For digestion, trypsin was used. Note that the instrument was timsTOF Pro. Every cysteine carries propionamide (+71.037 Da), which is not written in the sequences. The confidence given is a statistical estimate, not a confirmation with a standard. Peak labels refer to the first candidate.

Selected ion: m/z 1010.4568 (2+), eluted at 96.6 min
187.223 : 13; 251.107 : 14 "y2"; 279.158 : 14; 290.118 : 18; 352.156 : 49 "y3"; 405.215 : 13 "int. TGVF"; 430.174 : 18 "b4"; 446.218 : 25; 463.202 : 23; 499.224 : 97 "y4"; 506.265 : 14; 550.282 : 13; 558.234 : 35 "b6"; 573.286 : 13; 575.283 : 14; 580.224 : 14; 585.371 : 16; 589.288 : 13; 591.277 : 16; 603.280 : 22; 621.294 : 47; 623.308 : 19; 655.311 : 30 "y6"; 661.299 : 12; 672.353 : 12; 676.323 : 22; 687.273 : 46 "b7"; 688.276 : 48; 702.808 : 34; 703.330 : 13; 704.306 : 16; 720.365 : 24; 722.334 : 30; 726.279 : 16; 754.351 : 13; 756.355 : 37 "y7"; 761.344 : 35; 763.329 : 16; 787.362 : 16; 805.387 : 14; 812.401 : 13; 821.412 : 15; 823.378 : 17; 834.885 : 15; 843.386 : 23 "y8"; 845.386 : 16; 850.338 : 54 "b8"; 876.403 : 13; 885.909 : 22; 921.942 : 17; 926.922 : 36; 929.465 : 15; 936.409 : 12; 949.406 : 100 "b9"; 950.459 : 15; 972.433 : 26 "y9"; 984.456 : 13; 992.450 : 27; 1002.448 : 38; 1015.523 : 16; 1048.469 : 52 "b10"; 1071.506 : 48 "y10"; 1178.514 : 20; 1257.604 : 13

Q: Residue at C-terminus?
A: M (methionine).

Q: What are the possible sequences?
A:
1. WGDAGAEYVVESTGVFTTM: 99%

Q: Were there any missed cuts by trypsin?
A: None.

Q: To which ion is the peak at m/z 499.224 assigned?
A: The annotation at m/z 499.224 is y4, which stands for the last 4 residues (FTTM), charge 1+.

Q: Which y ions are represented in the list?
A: y2, y3, y4, y6, y7, y8, y9 and y10.